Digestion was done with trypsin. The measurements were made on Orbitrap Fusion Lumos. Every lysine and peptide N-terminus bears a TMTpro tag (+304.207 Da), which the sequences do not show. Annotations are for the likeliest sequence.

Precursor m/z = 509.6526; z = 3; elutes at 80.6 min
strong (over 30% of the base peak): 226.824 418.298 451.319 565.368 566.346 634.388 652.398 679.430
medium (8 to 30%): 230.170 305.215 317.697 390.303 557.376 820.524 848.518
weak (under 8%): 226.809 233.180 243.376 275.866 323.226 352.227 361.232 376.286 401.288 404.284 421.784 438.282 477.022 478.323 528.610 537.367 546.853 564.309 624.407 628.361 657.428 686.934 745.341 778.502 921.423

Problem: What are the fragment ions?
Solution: 451.319 -> y1; 566.346 -> y2; 679.430 -> y3; 778.502 -> y4; 438.282 -> y5++; 418.298 -> b1; 565.368 -> b2; 652.398 -> b3; 848.518 -> b5; 634.388 -> b3-H2O; 390.303 -> a1; 537.367 -> a2; 624.407 -> a3; 820.524 -> a5; 305.215 -> whole tag

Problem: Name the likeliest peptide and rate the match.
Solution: LFSPVIDK, 0.99

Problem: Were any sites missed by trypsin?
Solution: Zero.

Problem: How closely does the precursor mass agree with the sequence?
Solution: Theoretical m/z 509.6528; mass error -0.4 ppm.

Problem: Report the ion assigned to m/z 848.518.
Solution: m/z 848.518 represents b5, namely the first 5 residues (LFSPV), charge 1+.